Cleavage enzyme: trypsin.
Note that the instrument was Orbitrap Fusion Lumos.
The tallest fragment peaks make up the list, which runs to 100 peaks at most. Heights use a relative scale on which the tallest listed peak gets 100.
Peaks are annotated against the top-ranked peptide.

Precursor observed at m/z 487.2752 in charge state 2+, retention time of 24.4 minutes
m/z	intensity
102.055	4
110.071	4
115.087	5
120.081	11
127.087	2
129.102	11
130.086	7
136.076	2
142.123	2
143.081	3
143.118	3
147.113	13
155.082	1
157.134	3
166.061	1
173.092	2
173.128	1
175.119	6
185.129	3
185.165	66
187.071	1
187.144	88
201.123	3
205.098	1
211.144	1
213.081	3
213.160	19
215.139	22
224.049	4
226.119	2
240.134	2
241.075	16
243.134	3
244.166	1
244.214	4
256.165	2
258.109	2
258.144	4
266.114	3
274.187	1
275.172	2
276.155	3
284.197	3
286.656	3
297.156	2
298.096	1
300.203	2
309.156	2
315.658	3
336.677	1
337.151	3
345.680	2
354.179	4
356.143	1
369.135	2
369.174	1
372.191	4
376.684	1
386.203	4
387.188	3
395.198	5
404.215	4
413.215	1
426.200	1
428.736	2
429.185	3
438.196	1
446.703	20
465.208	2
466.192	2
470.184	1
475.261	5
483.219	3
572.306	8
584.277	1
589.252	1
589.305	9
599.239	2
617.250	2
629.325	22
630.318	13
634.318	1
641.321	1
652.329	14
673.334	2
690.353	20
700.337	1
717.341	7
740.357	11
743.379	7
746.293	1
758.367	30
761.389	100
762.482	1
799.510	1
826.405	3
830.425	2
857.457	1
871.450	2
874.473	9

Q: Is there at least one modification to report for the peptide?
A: No, none.

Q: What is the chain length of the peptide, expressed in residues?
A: The peptide has 9 residues.

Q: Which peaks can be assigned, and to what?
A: 175.119: y1, 274.187: y2, 475.261: y4, 589.305: y5, 690.353: y6, 345.680: y6 2+, 761.389: y7, 874.473: y8, 213.160: b2, 284.197: b3, 336.677: y6-H2O 2+, 743.379: y7-H2O, 372.191: y7-H2O 2+, 428.736: y8-H2O 2+, 185.165: a2

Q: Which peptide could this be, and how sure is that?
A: VIATNSNVR [0.99]
Further peaks fit a co-eluting peptide: TLEGPAQEK/2 at m/z 486.75, with 147.113: y1, 215.139: b2, 276.155: y2, 404.215: y3, 572.306: y5, 629.325: y6, 758.367: y7, 871.450: y8